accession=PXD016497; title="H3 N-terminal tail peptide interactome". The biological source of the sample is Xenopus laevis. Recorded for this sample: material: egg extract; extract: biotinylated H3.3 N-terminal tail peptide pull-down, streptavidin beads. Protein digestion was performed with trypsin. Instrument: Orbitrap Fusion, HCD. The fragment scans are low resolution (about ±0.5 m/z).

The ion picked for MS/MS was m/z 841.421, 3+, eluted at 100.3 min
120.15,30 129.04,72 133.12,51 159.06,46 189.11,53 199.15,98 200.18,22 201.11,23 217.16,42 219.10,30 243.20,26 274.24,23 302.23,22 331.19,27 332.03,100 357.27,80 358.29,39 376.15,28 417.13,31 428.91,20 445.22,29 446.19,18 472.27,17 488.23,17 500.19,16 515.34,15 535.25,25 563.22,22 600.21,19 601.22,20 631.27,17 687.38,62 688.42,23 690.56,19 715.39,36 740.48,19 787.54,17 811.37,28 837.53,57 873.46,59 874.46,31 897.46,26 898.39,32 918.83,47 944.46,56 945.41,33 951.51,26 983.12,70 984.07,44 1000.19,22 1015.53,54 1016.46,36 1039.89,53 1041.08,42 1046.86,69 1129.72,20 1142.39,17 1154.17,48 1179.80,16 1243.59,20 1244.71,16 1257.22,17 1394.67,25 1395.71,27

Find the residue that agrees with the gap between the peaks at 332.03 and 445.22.
Difference 113.19, in line with leucine or isoleucine (L/I) (residue mass 113.08).

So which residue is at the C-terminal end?
It is lysine (K).

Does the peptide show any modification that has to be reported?
No.

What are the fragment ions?
y3 +PLK 357.27
y4 +D 472.27
y5 +Q 600.21
y7 +WS 873.46
y8 +A 944.46
y9 +A 1015.53
y11 +DI 1243.59
y17++ 983.12
y18++ +I 1039.89
b2 +SE 217.16
b3 +D 332.03
b4 +L 445.22
b12 1394.67
y1-H2O 129.04
y2-NH3 243.20
b11-H2O++ 631.27
b21-H2O++ 1179.80
a2 189.11
y6 or b6 687.38
y16++ or b16++ 918.83
immonium F 120.15
immonium W 159.06
y7 M+1 874.46
y8 M+1 945.41
y9 M+1 1016.46
y11 M+1 1244.71
b12 M+1 1395.71

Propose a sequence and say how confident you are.
SEDLIEYGPFKDIAAWSQDPLK, probability 0.99

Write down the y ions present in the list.
y3, y4, y5, y7, y8, y9, y11, y17 and y18.

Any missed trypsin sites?
Cleavage was missed after K11, for a total of 1.

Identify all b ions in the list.
b2, b3, b4 and b12.